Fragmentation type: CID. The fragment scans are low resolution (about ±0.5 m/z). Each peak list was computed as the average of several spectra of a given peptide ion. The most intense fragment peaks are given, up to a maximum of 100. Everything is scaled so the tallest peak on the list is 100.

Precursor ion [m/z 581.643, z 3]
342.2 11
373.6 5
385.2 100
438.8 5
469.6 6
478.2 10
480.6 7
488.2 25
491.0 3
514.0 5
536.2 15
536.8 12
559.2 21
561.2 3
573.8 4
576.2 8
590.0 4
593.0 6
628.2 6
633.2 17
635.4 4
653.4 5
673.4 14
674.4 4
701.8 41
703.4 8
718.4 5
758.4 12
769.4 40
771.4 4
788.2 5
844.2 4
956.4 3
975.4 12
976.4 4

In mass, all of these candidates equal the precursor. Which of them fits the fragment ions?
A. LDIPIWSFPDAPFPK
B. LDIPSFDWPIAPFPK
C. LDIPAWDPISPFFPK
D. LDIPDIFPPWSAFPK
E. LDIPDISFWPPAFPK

It is B, LDIPSFDWPIAPFPK. b and y ions matched in the spectrum: 8 for A, 12 for B, 5 for C, 4 for D and 5 for E.

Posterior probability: 99%
Peak annotations: 385.2 -> y7++ | 701.8 -> y12++ | 769.4 -> y7 | 488.2 -> y4 | 559.2 -> y5 | 536.2 -> b9++ or y9++ | 673.4 -> b6 | 758.4 -> y13++ | 342.2 -> b3 | 478.2 -> y8++ | 593.0 -> b10++ | 628.2 -> b11++ | 788.2 -> b7 | 674.4 -> b6 13C | 956.4 -> b8-H2O